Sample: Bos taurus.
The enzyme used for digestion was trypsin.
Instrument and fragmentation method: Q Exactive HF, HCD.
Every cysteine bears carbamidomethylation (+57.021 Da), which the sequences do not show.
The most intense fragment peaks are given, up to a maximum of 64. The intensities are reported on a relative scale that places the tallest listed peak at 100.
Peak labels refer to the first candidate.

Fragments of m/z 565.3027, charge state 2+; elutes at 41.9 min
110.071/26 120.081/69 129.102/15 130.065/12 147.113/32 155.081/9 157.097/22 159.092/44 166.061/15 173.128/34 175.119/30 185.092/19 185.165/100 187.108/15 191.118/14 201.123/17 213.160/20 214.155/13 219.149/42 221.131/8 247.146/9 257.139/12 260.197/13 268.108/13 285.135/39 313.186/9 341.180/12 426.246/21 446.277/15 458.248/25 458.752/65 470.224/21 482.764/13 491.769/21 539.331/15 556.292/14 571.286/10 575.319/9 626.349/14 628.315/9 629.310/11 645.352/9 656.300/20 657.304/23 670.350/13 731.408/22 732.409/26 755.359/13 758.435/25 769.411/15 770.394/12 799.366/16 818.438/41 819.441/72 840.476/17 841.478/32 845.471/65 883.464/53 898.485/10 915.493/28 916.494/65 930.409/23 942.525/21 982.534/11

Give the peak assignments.
175.12  y1
645.35  y5
758.44  y6
845.47  y7
982.53  y8
491.77  y8++
285.14  b2
482.76  y8-H2O++
257.14  a2
556.29  p-H2O++
110.07  imm(H)
120.08  imm(F)

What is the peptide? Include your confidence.
#1 FHSLEDLIR	99%

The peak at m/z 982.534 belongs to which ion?
The ion y8 gives the peak at m/z 982.534; it corresponds to the last 8 residues (HSLEDLIR), charge 1+.